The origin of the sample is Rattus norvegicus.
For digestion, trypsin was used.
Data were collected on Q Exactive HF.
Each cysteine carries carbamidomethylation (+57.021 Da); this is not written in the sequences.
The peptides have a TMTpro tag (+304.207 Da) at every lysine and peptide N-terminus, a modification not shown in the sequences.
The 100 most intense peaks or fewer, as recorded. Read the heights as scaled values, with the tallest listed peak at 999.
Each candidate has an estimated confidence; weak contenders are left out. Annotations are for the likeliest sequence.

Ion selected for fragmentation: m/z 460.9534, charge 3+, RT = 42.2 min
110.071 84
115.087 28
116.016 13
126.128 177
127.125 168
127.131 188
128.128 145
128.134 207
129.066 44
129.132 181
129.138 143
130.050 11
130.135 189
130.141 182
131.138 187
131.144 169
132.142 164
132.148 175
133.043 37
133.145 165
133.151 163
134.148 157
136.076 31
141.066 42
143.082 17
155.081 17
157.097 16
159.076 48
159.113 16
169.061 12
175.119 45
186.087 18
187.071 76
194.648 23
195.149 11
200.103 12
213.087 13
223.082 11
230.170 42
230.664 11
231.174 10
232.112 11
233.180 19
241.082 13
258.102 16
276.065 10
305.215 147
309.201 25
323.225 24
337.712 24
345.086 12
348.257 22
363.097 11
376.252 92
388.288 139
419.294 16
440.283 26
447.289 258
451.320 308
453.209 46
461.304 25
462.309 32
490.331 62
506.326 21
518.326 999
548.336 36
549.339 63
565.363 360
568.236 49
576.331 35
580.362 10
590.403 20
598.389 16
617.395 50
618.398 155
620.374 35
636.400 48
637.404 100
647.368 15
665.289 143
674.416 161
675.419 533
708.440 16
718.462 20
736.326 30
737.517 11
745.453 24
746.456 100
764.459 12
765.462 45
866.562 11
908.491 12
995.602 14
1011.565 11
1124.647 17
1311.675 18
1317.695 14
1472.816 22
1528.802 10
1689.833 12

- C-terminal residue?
  The residue is lysine (K).

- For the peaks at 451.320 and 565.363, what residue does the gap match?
  The gap equals 114.043 and corresponds to asparagine (N), which has a residue mass of 114.043.

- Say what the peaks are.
  - 451.32: y_1 +K
- 565.36: y_2 +N
- 636.40: y_3 +A
- 764.46: y_5 +GA
- 376.25: b_1 +A
- 447.29: b_2 +A
- 518.33: b_3 +A
- 617.40: b_4 +V
- 674.42: b_5 +G
- 745.45: b_6 +A
- 548.34: y_2-NH3
- 348.26: a_1
- 419.29: a_2
- 490.33: a_3
- 115.09: internal AA-CO
- 129.07: internal GA
- 143.08: internal AA
- 157.10: internal VG
- 186.09: internal AN
- 200.10: internal GAA
- 305.22: tag ion
- 126.13: reporter ion
- 127.13: reporter ion
- 127.13: reporter ion
- 128.13: reporter ion
- 128.13: reporter ion
- 129.13: reporter ion
- 129.14: reporter ion
- 130.14: reporter ion
- 130.14: reporter ion
- 131.14: reporter ion
- 131.14: reporter ion
- 132.14: reporter ion
- 132.15: reporter ion
- 133.15: reporter ion
- 133.15: reporter ion
- 134.15: reporter ion

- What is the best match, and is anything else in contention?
  AAAVGAANK
P(correct): 99%

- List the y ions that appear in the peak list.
  y1, y2, y3 and y5.

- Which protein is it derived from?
  Vinculin (Vcl, P85972), residues 647 to 655.

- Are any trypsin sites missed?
  No, none.